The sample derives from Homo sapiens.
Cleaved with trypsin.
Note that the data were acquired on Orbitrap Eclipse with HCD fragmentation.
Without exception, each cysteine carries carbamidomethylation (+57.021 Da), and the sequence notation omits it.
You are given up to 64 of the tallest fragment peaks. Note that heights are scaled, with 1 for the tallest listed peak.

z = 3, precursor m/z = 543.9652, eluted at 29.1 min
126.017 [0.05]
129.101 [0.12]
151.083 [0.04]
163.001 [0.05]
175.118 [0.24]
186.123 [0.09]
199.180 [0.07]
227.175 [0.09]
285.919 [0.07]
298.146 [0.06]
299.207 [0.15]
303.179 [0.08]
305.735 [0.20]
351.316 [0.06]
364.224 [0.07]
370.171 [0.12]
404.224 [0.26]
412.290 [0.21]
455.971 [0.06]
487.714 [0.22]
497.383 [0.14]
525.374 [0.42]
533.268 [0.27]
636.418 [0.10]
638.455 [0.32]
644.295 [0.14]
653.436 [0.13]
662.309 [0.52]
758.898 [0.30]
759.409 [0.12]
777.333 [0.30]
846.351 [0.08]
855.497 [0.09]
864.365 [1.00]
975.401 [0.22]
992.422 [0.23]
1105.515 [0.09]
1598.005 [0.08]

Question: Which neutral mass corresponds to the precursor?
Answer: 1628.874 Da. Working: subtract the proton mass 1.00728 from the m/z, then multiply by 3.

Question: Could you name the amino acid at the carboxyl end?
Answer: Arginine (R).

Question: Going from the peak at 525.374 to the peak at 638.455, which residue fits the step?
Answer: A gap of 113.081 fits leucine or isoleucine (L/I), residue mass 113.084.

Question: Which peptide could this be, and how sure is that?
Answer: IGKILIQSDEETQR
Confidence: secure, 99%
Competing matches: none close

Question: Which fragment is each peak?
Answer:
  864.365 y7
  662.309 y5
  525.374 b5
  638.455 b6
  777.333 y6
  758.898 y13++
  533.268 y4
  404.224 y3
  175.118 y1
  992.422 y8
  487.714 y8-H2O++
  975.401 y8-NH3
  412.290 b4
  299.207 b3
  644.295 y5-H2O
  497.383 a5
  186.123 int GK
  1105.515 y9
  227.175 int IL
  846.351 y7-H2O
  303.179 y2
  199.180 int IL-CO